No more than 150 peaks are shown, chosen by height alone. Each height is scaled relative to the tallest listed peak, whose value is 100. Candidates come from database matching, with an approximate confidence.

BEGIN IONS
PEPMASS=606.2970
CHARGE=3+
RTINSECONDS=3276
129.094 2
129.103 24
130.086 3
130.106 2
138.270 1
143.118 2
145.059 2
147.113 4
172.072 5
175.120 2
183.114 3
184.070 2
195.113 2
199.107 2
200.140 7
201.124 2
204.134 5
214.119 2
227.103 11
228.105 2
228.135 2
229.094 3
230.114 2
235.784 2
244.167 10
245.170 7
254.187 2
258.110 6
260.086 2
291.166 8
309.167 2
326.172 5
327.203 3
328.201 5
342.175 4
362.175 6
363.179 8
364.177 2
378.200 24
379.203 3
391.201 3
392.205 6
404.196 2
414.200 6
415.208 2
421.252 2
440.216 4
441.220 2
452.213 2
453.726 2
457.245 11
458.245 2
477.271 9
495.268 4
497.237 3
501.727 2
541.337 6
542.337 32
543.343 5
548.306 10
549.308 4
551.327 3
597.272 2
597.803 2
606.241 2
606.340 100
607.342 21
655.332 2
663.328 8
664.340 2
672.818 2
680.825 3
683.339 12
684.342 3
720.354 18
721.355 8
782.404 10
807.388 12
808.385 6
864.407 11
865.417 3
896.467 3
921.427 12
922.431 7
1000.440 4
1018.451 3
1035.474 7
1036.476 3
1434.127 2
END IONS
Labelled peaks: 147.113 -> y1+; 204.134 -> y2+; 291.166 -> y3+; 378.200 -> y4+; 477.271 -> y5+; 548.306 -> y6+; 663.328 -> y7+; 720.354 -> y8+; 807.388 -> y9+; 404.196 -> y9++; 864.407 -> y10+; 921.427 -> y11+; 1035.474 -> y12+; 680.825 -> y15++; 200.140 -> b2+; 328.201 -> b3+; 457.245 -> b4+; 683.339 -> b6+; 342.175 -> b6++; 782.404 -> b7+; 129.103 -> y1-H2O+; 130.086 -> y1-NH3+; 452.213 -> y11-H2O++; 1018.451 -> y12-NH3+; 183.114 -> b2-NH3+; 440.216 -> b4-NH3+; 497.237 -> b10-NH3++; 145.059 -> internal GS; 172.072 -> internal NG; 199.107 -> internal EP-CO; 214.119 -> internal VN; 227.103 -> internal EP; 229.094 -> internal NGG; 230.114 -> internal QE-CO; 258.110 -> internal QE; 260.086 -> internal SGD; 326.172 -> internal PEV; 130.106 -> y1-H2O+ M+1; 228.105 -> internal EP M+1; 379.203 -> y4+ M+1; 441.220 -> b4-NH3+ M+1; 458.245 -> b4+ M+1; 549.308 -> y6+ M+1; 684.342 -> b6+ M+1; 721.355 -> y8+ M+1; 808.385 -> y9+ M+1; 865.417 -> y10+ M+1; 922.431 -> y11+ M+1; 1036.476 -> y12+ M+1
Proposed sequence: AKQEPEVNGGSGDAVSSGK (high)
Modified residues: none
Molecular formula: C73H121N23O31
Backbone bonds with an ion: 16 of 18
Taxon: Mus musculus
Neutral mass: 1815.869 Da
Residues whose order the peaks leave open: A1-K2, P5-E6

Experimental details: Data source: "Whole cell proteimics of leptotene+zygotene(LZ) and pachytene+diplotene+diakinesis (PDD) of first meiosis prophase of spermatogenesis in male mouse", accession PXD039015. Organism(s): Mus musculus. The proteins had been digested by trypsin. Fragment spectra were generated by HCD and measured on Q Exactive Plus.